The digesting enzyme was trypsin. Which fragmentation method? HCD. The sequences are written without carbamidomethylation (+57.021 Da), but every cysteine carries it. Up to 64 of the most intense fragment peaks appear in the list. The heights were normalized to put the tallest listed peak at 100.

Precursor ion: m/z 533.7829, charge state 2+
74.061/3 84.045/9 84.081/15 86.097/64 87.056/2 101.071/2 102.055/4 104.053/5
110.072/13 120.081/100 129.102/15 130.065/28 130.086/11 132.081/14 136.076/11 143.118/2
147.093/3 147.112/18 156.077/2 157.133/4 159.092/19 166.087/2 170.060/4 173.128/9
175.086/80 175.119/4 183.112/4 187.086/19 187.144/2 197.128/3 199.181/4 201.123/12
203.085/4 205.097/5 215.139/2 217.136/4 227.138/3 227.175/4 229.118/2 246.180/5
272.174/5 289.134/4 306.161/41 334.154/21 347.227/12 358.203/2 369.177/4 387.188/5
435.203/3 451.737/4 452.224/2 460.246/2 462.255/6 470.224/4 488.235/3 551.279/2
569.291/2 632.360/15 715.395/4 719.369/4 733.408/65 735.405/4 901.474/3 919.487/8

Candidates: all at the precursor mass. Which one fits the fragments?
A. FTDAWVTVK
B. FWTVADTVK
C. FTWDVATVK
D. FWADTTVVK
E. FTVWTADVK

B, sequence FWTVADTVK. Match counts for b and y ions: 5 for A, 10 for B, 7 for C, 6 for D and 5 for E.

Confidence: very strong, 99%
Labelled peaks: imm F at 120.081, y_7 at 733.408, a_2 at 306.161, b_2 at 334.154, imm W at 159.092, y_1 at 147.112, y_1-H2O at 129.102, y_6 at 632.360, imm K-NH3 at 84.081, int TV at 201.123, y_3 at 347.227, y_1-NH3 at 130.086, int TV-CO at 173.128, y_8 at 919.487, y_4 at 462.255, int TVAD at 387.188, y_2 at 246.180, int TV-H2O at 183.112, y_8-NH3²⁺ at 451.737, y_7-H2O at 715.395, b_3 at 435.203, imm T at 74.061, y_8-H2O at 901.474, y_8²⁺ at 460.246, y_7-H2O²⁺ at 358.203